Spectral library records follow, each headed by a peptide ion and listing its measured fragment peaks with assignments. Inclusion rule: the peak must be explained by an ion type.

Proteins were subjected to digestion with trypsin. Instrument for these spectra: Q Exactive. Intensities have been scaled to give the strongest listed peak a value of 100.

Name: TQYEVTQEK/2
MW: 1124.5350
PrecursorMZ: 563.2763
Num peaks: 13
101.071 9 imm. Q
102.055 31 imm. E
129.103 98 y1-H2O+
130.086 15 y1-NH3+
136.076 21 imm. Y
147.113 36 y1+
212.103 15 b2-H2O+
230.115 100 b2+
258.146 11 y2-H2O+
387.190 18 y3-NH3+
505.261 85 y4+
604.333 18 y5+
896.431 33 y7+
Match confidence: 0.98

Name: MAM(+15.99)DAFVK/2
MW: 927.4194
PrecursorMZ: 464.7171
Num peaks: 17
104.053 100 imm. M
120.081 57 imm. F
129.102 54 y1-H2O+
130.086 40 y1-NH3+
147.113 42 y1+
175.090 49 a2+
203.085 18 b2+
246.180 22 y2+
334.105 31 internal AM(+15.99)D
334.139 13 internal DAF
393.248 15 y3+
481.175 6 internal M(+15.99)DAF
579.311 21 y5+
662.346 17 y6-CH4SO+
726.351 14 y6+
733.382 40 y7-CH4SO+
797.384 22 y7+
Match confidence: 0.99

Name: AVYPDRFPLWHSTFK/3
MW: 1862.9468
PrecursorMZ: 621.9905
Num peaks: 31
129.101 10 y1-H2O+
130.087 7 y1-NH3+
136.076 72 imm. Y
143.118 42 a2+
147.113 9 y1+
159.092 10 imm. W
171.113 15 b2+
225.099 4 internal HS
294.182 11 y2+
324.147 4 internal WH
369.189 6 internal PDR
395.230 9 y3+
482.262 26 y4+
516.259 4 internal PDRF
532.254 3 internal YPDR
619.321 23 y5+
702.354 3 b6+
726.394 17 internal PDRFPL
805.402 15 y6+
850.428 3 b14-H2O++
1015.540 11 y8+
1031.566 3 a9+
1059.565 6 b9+
1162.604 5 y9+
1318.709 18 y10+
1365.669 5 b11-NH3+
1433.737 6 y11+
1512.770 19 y12-H2O+
1530.788 100 y12+
1675.845 12 y13-H2O+
1693.850 48 y13+
Match confidence: 0.99

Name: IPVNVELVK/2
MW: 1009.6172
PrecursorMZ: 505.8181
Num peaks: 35
70.066 69 imm. P
72.082 15 imm. V
84.082 7 imm. K-NH3
86.097 52 imm. L/I
129.102 9 y1-H2O+
130.086 8 y1-NH3+
147.113 17 y1+
169.134 44 internal PV-CO
183.150 7 a2+
186.124 3 internal VN-CO
197.129 15 internal PV
211.144 6 b2+
214.119 9 internal VN
243.135 1 internal EL
246.181 5 y2+
311.172 15 internal PVN
313.189 3 internal VNV
342.203 3 internal VEL
343.162 11 internal NVE
359.265 9 y3+
410.241 8 internal PVNV
441.274 1 internal VELV
442.231 5 internal VNVE
456.248 13 internal NVEL
470.299 2 y4-H2O+
488.310 12 y4+
539.284 17 internal PVNVE
587.378 9 y5+
624.375 3 a6+
635.342 6 b6-NH3+
652.367 27 b6+
684.392 5 y6-NH3+
701.421 86 y6+
800.487 58 y7+
897.544 100 y8+
Match confidence: 0.99

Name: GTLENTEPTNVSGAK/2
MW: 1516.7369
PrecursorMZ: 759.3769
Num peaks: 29
129.102 6 y1-H2O+
147.113 7 y1+
159.077 3 b2+
215.139 4 internal TL
216.098 3 internal NT
243.134 7 internal LE
254.150 18 b3-H2O+
272.161 3 b3+
275.172 4 y3+
313.151 4 internal PTN
362.204 14 y4+
373.208 3 a4+
401.203 4 b4+
412.219 4 internal PTNV
461.273 7 y5+
575.314 6 y6+
676.362 4 y7+
755.407 3 y8-H2O+
756.389 3 y8-NH3+
773.416 100 y8+
884.449 10 y9-H2O+
902.460 20 y9+
1003.510 20 y10+
1099.537 4 y11-H2O+
1100.527 12 y11-NH3+
1117.550 23 y11+
1228.583 3 y12-H2O+
1229.564 4 y12-NH3+
1246.591 12 y12+
Match confidence: 0.99